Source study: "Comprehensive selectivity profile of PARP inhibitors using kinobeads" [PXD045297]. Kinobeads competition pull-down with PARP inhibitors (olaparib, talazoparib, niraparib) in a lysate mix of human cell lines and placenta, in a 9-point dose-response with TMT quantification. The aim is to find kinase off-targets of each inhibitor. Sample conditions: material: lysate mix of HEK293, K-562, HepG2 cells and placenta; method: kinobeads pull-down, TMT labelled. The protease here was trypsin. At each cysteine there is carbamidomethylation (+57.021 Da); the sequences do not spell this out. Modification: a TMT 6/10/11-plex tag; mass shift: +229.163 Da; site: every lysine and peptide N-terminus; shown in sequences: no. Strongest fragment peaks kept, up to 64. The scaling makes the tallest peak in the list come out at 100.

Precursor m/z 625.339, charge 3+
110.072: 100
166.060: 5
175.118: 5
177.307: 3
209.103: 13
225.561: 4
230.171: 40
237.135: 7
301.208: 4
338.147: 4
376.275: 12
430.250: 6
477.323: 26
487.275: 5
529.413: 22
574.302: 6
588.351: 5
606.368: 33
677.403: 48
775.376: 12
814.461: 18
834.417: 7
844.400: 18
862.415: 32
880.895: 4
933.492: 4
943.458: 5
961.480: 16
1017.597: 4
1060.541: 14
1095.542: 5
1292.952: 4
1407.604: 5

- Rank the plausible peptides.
  AEGSSNSVVHAETK, 99%

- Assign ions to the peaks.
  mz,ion
110.072,imm H
209.103,int(HA)
230.171,tag ion
237.135,int(VH)
301.208,b(1)
338.147,int(HAE)
376.275,y(1)
430.250,b(2)
477.323,y(2)
487.275,b(3)
574.302,b(4)
588.351,y(3)-18
606.368,y(3)
677.403,y(4)
775.376,b(6)
814.461,y(5)
834.417,a(7)
844.400,b(7)-18
862.415,b(7)
943.458,b(8)-18
961.480,b(8)
1060.541,b(9)